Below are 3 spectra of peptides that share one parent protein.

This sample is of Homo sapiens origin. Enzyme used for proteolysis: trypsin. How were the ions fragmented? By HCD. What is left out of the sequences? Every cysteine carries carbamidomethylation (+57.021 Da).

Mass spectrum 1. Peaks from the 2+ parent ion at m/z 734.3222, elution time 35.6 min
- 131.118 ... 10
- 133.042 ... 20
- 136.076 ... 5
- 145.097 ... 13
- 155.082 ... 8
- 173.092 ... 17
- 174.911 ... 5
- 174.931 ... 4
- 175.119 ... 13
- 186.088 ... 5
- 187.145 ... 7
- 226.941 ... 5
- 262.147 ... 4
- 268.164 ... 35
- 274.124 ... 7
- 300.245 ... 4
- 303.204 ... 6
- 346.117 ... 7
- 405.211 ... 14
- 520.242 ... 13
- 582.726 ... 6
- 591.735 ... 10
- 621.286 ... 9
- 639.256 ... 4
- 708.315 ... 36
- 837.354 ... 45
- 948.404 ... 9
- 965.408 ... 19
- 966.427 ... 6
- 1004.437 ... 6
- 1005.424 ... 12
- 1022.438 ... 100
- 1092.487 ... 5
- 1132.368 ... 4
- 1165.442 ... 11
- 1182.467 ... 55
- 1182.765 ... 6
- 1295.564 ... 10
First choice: ATLCGQESTDTER
Confidence in the match: 99%
Peak labels: C(cam) immonium (133.042), a2 (145.097), b2-H2O (155.082), b2 (173.092), y1 (175.119), GQ internal (186.088), b3-H2O (268.164), LC internal (274.124), CGQ internal (346.117), y3 (405.211), y4 (520.242), y10-H2O^2 (582.726), y10^2 (591.735), y5 (621.286), y6 (708.315), y7 (837.354), b9 (948.404), y8 (965.408), y9-H2O (1004.437), y9-NH3 (1005.424), y9 (1022.438), y10-NH3 (1165.442), y10 (1182.467), y11 (1295.564)

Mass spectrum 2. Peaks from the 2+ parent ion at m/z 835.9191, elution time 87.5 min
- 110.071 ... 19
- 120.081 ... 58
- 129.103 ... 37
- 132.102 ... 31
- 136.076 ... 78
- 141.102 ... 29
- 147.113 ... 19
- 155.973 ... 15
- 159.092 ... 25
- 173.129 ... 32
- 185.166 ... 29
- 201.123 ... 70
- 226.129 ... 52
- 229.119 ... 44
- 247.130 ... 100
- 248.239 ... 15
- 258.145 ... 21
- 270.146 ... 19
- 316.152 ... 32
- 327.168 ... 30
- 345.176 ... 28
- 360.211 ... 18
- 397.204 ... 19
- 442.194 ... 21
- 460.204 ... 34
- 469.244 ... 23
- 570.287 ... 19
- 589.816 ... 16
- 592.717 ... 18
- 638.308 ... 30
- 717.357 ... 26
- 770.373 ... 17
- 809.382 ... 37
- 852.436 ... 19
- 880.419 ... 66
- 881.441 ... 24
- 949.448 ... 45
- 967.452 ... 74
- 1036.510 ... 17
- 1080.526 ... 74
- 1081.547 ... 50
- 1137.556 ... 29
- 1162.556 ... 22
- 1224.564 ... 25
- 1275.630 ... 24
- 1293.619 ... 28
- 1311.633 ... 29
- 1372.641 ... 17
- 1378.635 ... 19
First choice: APGKDTFYSLGSSLDI
Confidence in the match: 99%
Peak labels: F immonium (120.081), y1 (132.102), Y immonium (136.076), a2 (141.102), SL-CO internal (173.129), SL internal (201.123), y2-H2O (229.119), y2 (247.130), SLG internal (258.145), SLD internal (316.152), KDT-H2O internal (327.168), KDT internal (345.176), y3 (360.211), b5 (469.244), b6 (570.287), b7 (717.357), b15^2 (770.373), b8 (880.419), b9-H2O (949.448), b9 (967.452), b10 (1080.526), b11 (1137.556), b13-H2O (1293.619), b13 (1311.633)

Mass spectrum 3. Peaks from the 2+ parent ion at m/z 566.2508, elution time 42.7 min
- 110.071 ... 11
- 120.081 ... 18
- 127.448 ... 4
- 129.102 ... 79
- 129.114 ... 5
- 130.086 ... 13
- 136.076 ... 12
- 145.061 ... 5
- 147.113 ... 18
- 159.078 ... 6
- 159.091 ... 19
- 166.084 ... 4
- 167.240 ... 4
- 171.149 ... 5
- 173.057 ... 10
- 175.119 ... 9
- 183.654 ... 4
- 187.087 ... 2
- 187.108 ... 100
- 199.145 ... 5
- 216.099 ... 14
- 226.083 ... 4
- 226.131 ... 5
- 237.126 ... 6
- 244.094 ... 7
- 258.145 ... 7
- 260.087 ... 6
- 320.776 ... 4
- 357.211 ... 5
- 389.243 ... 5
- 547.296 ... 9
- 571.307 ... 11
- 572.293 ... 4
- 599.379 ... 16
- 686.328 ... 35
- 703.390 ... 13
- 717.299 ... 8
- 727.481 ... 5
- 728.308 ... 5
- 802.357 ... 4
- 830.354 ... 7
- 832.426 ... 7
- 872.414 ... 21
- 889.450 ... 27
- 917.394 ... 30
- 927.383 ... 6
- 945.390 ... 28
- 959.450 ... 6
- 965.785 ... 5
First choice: DGSWDRPMPA
Confidence in the match: 99%
Peak labels: R immonium (129.114), a2 (145.061), W immonium (159.091), b2 (173.057), y2 (187.108), b3 (260.087), y5 (571.307), y6 (686.328), b6 (717.299), y7 (872.414), a8 (917.394), b8-H2O (927.383), b8 (945.390), y8 (959.450)

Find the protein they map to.
Mannan-binding lectin serine protease 2 (MASP2, O00187).

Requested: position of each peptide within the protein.
ATLCGQESTDTER (87-99), APGKDTFYSLGSSLDI (100-115), DGSWDRPMPA (351-360).

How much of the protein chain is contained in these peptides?
39 of 686 residues, which is 6%.